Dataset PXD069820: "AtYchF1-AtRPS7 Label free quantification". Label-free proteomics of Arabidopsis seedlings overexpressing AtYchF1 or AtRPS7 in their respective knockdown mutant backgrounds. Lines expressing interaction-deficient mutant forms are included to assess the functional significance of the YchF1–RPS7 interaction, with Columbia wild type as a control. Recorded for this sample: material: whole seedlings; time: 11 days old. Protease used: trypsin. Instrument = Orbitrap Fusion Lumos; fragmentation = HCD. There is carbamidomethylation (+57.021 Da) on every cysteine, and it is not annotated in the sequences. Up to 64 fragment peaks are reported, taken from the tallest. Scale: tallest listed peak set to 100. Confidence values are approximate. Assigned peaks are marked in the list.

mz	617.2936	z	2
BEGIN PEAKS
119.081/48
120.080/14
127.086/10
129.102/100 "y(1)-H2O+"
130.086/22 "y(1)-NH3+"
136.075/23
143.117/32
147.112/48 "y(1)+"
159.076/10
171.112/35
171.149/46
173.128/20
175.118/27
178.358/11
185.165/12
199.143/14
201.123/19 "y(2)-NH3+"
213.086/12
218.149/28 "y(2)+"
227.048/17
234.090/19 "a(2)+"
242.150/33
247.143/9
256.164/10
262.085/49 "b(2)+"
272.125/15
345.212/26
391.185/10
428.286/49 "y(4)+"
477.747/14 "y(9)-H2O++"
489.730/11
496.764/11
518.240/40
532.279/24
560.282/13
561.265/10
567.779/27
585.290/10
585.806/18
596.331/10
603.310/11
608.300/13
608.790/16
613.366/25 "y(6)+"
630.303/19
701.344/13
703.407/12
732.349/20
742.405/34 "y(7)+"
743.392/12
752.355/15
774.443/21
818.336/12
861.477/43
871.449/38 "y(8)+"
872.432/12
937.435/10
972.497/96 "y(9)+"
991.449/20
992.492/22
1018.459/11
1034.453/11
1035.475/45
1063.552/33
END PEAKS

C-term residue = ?
K = lysine.

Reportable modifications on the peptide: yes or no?
No reportable modification.

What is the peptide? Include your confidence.
TCTEEANPLAK
Est. probability: 99%